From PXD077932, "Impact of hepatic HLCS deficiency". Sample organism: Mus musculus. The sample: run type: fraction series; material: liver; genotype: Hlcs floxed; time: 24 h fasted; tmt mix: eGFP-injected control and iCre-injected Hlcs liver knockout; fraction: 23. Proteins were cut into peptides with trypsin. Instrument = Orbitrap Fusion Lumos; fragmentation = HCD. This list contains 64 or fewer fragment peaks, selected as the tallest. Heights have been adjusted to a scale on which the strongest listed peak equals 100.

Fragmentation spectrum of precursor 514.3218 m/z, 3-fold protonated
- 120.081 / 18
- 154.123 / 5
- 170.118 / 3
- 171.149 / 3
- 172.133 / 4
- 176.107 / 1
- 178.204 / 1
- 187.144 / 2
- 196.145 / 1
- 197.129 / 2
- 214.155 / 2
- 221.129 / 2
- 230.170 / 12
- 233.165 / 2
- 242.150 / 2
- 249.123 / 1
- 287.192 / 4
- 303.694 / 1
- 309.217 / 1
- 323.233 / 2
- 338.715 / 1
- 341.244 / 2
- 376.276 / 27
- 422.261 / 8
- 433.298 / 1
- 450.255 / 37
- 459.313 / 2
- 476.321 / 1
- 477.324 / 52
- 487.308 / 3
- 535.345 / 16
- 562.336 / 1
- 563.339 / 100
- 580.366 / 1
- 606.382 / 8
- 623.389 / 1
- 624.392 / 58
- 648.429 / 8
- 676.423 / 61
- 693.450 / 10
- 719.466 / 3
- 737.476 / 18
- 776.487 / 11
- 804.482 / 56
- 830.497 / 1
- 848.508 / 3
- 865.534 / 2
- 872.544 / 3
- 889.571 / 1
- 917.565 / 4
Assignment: [+229.1629]-GYLLQIFTK[+229.1629], probability 99%
PTMs: a TMT 6/10/11-plex tag on the N-terminus and a TMT 6/10/11-plex tag on K9
Elemental formula: C69[13C]8H123N13[15N]2O17
Mass error: +0.3 ppm
Matched intensity: 90%
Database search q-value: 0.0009
Source protein: 4-hydroxyphenylpyruvate dioxygenase (Hpd, P49429)
Protein positions: 330-338
Precursor neutral mass: 1539.944 Da
Assigned peaks: 376.276 = y1 | 477.324 = y2 | 624.392 = y3 | 737.476 = y4 | 865.534 = y5 | 287.192 = b1 | 450.255 = b2 | 563.339 = b3 | 676.423 = b4 | 804.482 = b5 | 917.565 = b6 | 459.313 = y2-H2O | 606.382 = y3-H2O | 303.694 = y3-H2O++ | 719.466 = y4-H2O | 848.508 = y5-NH3 | 422.261 = a2 | 535.345 = a3 | 648.429 = a4 | 776.487 = a5 | 889.571 = a6 | 214.155 = int(LQ-CO) | 221.129 = int(FT-CO) | 242.150 = int(LQ) | 249.123 = int(FT) | 120.081 = immonium F | 230.170 = whole tag